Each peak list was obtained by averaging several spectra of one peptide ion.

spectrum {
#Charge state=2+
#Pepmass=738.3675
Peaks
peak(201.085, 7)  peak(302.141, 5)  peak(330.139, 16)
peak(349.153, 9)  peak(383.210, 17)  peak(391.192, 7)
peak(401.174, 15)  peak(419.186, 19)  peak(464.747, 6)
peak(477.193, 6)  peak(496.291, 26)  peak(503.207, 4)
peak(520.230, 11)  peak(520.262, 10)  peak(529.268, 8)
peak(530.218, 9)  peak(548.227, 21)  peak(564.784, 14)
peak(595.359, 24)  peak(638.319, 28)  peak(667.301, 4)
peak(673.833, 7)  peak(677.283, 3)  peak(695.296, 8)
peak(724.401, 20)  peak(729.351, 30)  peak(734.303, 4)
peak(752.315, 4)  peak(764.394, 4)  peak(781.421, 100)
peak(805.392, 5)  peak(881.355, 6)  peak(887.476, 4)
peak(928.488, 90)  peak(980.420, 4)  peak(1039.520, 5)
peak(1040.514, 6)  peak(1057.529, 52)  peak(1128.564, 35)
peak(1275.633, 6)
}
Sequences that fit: {"EAFAEFGEVLHAR": "99%"}
Peak labels: 383.210 [y3 +HAR] | 496.291 [y4 +L] | 595.359 [y5 +V] | 724.401 [y6 +E] | 781.421 [y7 +G] | 928.488 [y8 +F] | 464.747 [y8 2+] | 1057.529 [y9 +E] | 529.268 [y9 2+] | 1128.564 [y10 +A] | 564.784 [y10 2+] | 1275.633 [y11 +F] | 638.319 [y11 2+] | 673.833 [y12 2+ +A] | 201.085 [b2 +EA] | 419.186 [b4 +FA] | 548.227 [b5 +E] | 695.296 [b6 +F] | 752.315 [b7 +G] | 881.355 [b8 +E] | 980.420 [b9 +V] | 764.394 [y7-NH3] | 1039.520 [y9-H2O] | 520.262 [y9-H2O 2+] | 330.139 [b3-H2O] | 401.174 [b4-H2O] | 530.218 [b5-H2O] | 677.283 [b6-H2O] | 734.303 [b7-H2O] | 391.192 [a4] | 520.230 [a5] | 667.301 [a6] | 729.351 [p-H2O 2+] | 1040.514 [y9-H2O 13C]

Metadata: Sample organism: Zea mays. Fragmentation technique: CID.